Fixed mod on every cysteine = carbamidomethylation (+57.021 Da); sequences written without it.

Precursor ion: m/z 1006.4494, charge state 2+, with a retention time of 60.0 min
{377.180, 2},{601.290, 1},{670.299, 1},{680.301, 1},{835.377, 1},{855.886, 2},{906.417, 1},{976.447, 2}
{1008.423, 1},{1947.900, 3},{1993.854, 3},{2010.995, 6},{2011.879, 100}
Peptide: AETGLESFTM(ox)GMNHLSDR (tentative); else AETGLESFTMGM(ox)NHLSDR (tentative)
Measured neutral mass: 2010.884 Da
Ions assigned, assuming the first:
{377.180, 2} = y3,{601.290, 1} = b6,{670.299, 1} = b7-H2O,{680.301, 1} = ?,{835.377, 1} = b8,{855.886, 2} = y15++,{906.417, 1} = y16++,{976.447, 2} = ?
{1008.423, 1} = ?,{1947.900, 3} = ?,{1993.854, 3} = ?,{2010.995, 6} = ?,{2011.879, 100} = ?

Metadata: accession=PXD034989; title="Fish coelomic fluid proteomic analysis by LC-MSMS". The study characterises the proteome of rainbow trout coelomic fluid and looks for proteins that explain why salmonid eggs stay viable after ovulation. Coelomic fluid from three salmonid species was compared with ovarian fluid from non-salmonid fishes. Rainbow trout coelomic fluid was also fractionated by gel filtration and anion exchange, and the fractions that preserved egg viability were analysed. Protein cleavage by trypsin. Acquisition was done on timsTOF Pro.